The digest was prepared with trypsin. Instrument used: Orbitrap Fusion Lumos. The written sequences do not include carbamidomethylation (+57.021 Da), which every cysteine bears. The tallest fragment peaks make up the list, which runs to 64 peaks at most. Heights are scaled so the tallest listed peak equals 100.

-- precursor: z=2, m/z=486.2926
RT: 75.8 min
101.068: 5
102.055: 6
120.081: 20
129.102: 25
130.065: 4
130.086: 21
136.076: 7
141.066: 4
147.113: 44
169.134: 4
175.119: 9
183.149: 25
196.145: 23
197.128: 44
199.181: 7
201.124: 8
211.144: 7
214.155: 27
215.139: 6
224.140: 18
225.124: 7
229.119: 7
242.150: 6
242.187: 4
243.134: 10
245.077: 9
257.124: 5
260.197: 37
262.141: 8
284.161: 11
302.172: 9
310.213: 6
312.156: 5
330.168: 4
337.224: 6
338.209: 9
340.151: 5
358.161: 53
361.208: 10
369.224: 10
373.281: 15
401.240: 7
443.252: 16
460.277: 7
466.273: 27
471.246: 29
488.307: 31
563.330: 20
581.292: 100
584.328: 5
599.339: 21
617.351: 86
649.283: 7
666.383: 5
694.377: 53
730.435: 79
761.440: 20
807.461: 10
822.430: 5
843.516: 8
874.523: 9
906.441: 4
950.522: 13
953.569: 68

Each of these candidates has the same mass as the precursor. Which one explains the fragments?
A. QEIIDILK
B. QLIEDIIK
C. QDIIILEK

Answer: B
Matches (b and y ions) = 5 for A, 8 for B and 2 for C.

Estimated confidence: very high
Annotation: imm. E 102.055, y1-H2O+ 129.102, y1-NH3+ 130.086, y1+ 147.113, internal-DI-CO 201.124, a2+ 214.155, internal-IE-CO 215.139, b2-H2O+ 224.140, b2-NH3+ 225.124, internal-DI 229.119, b2+ 242.150, y2-H2O+ 242.187, internal-IE 243.134, internal-ED 245.077, y2+ 260.197, b3-H2O+ 337.224, b3-NH3+ 338.209, internal-IED-H2O 340.151, internal-IED 358.161, y3+ 373.281, internal-LIED 471.246, y4+ 488.307, b5-H2O+ 581.292, y5-H2O+ 599.339, y5+ 617.351, b6-H2O+ 694.377, y6+ 730.435, b7-H2O+ 807.461, y7+ 843.516